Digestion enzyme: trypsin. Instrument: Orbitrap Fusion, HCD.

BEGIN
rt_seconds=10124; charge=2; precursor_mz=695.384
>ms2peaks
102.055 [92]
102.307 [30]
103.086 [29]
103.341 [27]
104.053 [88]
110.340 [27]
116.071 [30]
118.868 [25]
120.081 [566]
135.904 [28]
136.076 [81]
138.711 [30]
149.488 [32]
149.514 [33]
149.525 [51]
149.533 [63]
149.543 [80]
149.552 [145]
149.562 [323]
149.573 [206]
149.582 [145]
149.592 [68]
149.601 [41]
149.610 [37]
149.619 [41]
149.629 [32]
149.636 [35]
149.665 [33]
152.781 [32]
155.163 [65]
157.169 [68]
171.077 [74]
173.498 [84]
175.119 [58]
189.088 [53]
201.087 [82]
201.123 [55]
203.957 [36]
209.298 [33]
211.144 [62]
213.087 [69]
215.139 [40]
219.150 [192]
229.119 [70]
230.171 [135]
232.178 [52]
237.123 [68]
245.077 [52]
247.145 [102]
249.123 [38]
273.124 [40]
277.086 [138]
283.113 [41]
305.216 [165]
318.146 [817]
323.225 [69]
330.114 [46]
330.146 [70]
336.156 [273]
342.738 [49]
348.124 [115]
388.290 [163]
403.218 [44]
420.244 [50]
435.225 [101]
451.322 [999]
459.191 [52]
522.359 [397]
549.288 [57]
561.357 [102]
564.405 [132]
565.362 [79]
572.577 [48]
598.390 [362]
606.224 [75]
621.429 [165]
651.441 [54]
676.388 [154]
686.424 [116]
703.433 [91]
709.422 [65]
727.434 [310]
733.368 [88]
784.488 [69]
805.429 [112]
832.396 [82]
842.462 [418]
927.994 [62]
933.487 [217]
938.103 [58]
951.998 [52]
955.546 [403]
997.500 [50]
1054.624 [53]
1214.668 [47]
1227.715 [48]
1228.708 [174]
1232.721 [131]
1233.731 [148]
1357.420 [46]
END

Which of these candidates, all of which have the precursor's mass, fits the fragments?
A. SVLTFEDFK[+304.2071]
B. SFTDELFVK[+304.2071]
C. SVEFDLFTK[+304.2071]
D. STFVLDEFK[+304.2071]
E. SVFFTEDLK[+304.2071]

Option D, STFVLDEFK[+304.2071].

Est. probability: 0.99
Ions assigned: 102.055 imm E, 120.081 imm F, 171.077 b2-H2O, 189.088 b2, 305.216 tag ion, 318.146 b3-H2O, 336.156 b3, 435.225 b4, 451.322 y1, 598.390 y2, 709.422 y3-H2O, 727.434 y3, 842.462 y4, 955.546 y5, 1054.624 y6